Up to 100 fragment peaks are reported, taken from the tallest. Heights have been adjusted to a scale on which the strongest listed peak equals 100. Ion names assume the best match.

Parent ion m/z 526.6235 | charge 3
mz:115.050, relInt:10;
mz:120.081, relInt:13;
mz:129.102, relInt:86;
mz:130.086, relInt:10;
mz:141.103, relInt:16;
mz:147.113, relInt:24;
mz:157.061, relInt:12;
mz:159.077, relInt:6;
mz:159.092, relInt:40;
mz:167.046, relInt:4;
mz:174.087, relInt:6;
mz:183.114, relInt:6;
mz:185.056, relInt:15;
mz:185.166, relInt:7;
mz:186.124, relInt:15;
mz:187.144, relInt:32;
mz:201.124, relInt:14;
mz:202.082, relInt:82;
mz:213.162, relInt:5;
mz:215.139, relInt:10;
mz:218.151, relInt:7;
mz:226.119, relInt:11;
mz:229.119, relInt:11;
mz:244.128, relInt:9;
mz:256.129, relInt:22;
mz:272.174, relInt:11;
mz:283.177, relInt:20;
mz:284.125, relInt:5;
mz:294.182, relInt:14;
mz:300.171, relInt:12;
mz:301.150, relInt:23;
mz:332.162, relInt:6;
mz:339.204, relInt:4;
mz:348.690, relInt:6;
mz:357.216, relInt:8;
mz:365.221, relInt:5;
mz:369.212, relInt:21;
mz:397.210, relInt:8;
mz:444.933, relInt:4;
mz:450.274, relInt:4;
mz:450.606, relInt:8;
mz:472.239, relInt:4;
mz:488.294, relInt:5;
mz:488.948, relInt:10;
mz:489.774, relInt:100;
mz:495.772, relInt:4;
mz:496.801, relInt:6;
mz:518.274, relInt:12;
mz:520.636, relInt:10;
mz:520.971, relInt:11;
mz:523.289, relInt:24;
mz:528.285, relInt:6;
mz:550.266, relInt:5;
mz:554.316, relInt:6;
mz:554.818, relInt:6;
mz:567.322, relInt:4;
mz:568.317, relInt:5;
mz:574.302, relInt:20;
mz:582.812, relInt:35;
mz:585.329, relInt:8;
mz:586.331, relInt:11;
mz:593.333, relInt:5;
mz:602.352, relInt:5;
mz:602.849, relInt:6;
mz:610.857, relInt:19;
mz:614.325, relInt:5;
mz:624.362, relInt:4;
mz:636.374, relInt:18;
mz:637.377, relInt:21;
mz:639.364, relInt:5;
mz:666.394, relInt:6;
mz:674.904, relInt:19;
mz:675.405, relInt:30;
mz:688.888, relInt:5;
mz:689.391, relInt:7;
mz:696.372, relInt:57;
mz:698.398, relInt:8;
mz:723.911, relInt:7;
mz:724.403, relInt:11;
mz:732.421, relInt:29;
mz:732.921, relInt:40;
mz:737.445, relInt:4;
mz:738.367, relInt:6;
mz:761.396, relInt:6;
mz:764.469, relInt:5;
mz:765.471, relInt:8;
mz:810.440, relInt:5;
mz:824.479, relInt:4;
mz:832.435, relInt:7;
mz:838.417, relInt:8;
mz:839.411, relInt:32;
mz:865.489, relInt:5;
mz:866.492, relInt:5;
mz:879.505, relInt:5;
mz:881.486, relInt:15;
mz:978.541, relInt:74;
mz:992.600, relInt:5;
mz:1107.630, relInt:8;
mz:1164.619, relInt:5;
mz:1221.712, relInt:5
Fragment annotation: y9^2 at 489.774, y1-H2O at 129.102, b2 at 202.082, y9 at 978.541, y6 at 696.372, immonium W at 159.092, y10^2 at 582.812, y1 at 147.113, b3 at 301.150, y4-NH3^2 at 256.129, y10-NH3^2 at 574.302, int PGK at 283.177, int GK at 186.124, y8 at 881.486, b2-NH3 at 185.056, y2-NH3 at 201.124, immonium F at 120.081, int LW at 300.171, int LW-CO at 272.174, y1-NH3 at 130.086, b4-NH3 at 397.210, y2 at 218.151, y12^2 isotope at 689.391, int VL-CO at 185.166, y6^2 at 348.690, int PAY at 332.162, y3^2 at 183.114, a2 at 174.087, y4 at 528.285, y10 at 1164.619, y3 at 365.221, y11^2 at 639.364, int VL at 213.162, int PAYFA at 550.266, b3-NH3 at 284.125, y12^2 at 688.888, y7 at 824.479
Likeliest peptide: SNVLWPGKPAYFAK (secure, 99%)
Chemical formula: C77H112N18O18
Intensity explained: 54%
Cleavages seen: 11 of 13
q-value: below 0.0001
Residues whose order the peaks leave open: S1-N2, P9-A10
Further peaks fit a co-eluting peptide: LDKLDLNKLTQFK, charge 3, m/z 525.98; its peaks: b2 at 229.119, y2 at 294.182, b3 at 357.216, y4 at 523.289, b5 at 585.329, y5 at 636.374, y6 at 764.469

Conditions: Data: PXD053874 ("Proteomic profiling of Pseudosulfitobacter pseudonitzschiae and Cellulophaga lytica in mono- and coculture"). Species in the dataset: Cellulophaga lytica and Pseudosulfitobacter pseudonitzschiae. Sample conditions: material: cells from agar colonies; medium: RMAR agar (1.2% agar). Protein cleavage by trypsin. Instrument and fragmentation method: Orbitrap Exploris 480, HCD.